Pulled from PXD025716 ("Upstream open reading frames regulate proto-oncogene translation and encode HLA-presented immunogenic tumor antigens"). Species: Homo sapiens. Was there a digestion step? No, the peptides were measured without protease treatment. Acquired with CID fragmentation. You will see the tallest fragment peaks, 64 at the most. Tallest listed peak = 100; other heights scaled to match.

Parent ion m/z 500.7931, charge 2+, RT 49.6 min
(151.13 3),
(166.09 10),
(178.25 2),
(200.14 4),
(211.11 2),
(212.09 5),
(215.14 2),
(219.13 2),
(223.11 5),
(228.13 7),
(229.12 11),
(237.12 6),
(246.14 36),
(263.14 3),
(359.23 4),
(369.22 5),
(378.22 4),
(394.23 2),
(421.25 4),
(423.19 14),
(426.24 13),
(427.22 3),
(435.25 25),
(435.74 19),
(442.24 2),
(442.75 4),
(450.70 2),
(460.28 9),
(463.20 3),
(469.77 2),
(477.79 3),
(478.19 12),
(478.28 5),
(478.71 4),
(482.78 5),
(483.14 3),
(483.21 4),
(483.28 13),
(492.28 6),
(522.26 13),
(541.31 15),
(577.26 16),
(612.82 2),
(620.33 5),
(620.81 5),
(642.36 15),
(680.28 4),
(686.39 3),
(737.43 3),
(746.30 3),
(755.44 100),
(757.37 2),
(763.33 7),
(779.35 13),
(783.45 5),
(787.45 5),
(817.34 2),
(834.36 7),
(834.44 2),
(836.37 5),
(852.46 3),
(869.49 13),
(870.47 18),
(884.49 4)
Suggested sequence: VRADVTINL [almost certain]
Mods: none; Molecular formula: C43H77N13O14; Precursor mass error: +0.4 ppm; Protein's organism: Homo sapiens; Residues whose order the peaks leave open: V1-D4
Labelled peaks: internal-TI = 215.14 | y(2)-18 = 228.13 | y(2)-17 = 229.12 | y(2) = 246.14 | y(3) = 359.23 | b(7)-18^2 = 369.22 | b(7)^2 = 378.22 | b(8)-18^2 = 426.24 | b(8)^2 = 435.25 | b(4) = 442.24 | y(8)-17^2 = 442.75 | y(4) = 460.28 | precursor-17^2 = 492.28 | b(5) = 541.31 | b(6) = 642.36 | b(7)-18 = 737.43 | b(7) = 755.44 | b(8)-17 = 852.46 | b(8) = 869.49 | y(8)-17 = 884.49